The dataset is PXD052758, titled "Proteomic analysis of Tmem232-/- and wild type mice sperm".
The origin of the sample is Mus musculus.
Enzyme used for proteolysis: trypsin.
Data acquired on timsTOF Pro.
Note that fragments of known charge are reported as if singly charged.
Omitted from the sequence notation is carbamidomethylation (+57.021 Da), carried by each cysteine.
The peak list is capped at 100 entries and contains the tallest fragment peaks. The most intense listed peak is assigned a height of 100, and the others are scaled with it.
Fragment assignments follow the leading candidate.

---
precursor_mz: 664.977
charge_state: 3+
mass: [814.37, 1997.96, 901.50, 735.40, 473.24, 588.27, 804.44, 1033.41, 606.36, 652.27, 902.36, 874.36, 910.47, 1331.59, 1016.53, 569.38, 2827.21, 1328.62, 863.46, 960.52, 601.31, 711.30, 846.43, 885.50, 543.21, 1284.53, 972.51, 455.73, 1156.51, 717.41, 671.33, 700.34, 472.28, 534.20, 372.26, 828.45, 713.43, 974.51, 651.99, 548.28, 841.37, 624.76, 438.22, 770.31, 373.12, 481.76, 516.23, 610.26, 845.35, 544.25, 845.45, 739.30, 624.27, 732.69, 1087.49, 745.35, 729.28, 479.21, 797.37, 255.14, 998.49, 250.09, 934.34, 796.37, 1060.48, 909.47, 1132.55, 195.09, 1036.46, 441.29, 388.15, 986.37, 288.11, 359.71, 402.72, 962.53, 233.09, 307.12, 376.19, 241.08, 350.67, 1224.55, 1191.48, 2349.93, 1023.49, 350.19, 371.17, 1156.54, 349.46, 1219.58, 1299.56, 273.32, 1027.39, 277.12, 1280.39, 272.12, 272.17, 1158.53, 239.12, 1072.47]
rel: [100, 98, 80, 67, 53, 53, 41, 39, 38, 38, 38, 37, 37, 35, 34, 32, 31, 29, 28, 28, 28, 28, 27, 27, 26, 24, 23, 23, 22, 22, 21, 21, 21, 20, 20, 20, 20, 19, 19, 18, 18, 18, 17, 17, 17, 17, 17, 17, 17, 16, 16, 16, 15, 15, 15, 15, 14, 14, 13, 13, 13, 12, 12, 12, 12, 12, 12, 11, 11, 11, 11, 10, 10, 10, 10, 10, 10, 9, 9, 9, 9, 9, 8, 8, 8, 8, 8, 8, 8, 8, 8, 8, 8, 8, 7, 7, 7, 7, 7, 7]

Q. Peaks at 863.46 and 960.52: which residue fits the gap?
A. For a gap of 97.06, the match is proline (P), with residue mass 97.05.

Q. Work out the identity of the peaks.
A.
372.26  y3 +KPK
606.36  y5 +SF
735.40  y6 +E
863.46  y7 +Q
960.52  y8 +P
671.33  y11²⁺ +SYM
652.27  b5
739.30  b6 +S
902.36  b7 +Y
1033.41  b8 +M
845.45  y7-H2O
846.43  y7-NH3
233.09  b2-H2O
729.28  b12-NH3²⁺
711.30  a6
874.36  a7

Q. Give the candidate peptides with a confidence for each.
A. YSTYHSYMPQESFKPK
Certainty: 99%
Other candidates: nothing close